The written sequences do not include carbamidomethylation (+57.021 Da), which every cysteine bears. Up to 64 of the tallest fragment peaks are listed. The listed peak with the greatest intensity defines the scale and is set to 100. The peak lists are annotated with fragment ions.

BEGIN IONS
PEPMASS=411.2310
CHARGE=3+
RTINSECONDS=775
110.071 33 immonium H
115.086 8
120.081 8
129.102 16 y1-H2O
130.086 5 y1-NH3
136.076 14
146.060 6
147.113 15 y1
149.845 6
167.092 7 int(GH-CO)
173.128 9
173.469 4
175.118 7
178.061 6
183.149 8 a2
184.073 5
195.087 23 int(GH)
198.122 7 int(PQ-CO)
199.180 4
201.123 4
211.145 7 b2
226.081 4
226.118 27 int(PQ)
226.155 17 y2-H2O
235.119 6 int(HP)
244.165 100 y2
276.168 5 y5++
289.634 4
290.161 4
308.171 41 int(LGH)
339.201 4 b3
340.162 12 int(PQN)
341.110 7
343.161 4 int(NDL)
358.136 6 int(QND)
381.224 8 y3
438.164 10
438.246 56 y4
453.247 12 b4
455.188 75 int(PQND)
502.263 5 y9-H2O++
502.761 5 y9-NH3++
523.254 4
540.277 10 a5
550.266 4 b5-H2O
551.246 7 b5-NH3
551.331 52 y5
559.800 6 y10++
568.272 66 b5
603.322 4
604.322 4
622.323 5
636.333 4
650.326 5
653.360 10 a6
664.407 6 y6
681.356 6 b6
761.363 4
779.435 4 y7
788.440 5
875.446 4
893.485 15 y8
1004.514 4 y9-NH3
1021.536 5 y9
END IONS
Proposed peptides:
- LPQNDLLGHPK (confidence 60%)
- IPQNDLLGHPK (confidence 35%)
Mass alone cannot separate the I and L versions.

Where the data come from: Species: Mus musculus. Conditions of this sample: material: liver tissue; health: tumour-adjacent tissue. enzyme=trypsin. Peptides were fragmented with HCD and the spectra were recorded on Orbitrap Fusion.